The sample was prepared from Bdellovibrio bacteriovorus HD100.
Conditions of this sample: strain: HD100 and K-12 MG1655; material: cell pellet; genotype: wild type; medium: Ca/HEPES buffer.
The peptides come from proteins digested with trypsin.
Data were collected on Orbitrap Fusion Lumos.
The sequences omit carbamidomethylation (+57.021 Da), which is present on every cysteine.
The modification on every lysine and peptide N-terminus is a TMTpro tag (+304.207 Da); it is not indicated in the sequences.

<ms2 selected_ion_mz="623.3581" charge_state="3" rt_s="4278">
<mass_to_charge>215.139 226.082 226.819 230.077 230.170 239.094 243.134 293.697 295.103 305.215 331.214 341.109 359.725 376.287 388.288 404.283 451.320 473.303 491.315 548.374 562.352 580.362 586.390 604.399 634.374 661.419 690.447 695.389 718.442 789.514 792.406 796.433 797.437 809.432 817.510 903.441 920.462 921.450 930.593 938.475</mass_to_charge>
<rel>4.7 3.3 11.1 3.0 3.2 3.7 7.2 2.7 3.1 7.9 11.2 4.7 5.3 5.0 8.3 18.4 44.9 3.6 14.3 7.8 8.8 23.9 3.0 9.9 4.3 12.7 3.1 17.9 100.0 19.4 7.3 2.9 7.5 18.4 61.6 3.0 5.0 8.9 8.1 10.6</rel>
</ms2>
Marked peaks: 451.320 -> y1; 580.362 -> y2; 695.389 -> y3; 809.432 -> y4; 938.475 -> y5; 404.283 -> b1; 491.315 -> b2; 604.399 -> b3; 661.419 -> b4; 718.442 -> b5; 817.510 -> b6; 930.593 -> b7; 562.352 -> y2-H2O; 792.406 -> y4-NH3; 920.462 -> y5-H2O; 921.450 -> y5-NH3; 473.303 -> b2-H2O; 586.390 -> b3-H2O; 376.287 -> a1; 690.447 -> a5; 789.514 -> a6; 215.139 -> internal-LE-CO; 230.077 -> internal-ND; 243.134 -> internal-LE; 305.215 -> intact tag
ID: VSLGGVLENDEK
Posterior probability: 99%
Mods: only the fixed ones
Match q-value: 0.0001
Protein match: Uncharacterized protein (Bd2696, Q6MJS3)
Protein's organism: Bdellovibrio bacteriovorus
Neutral mass: 1867.052 Da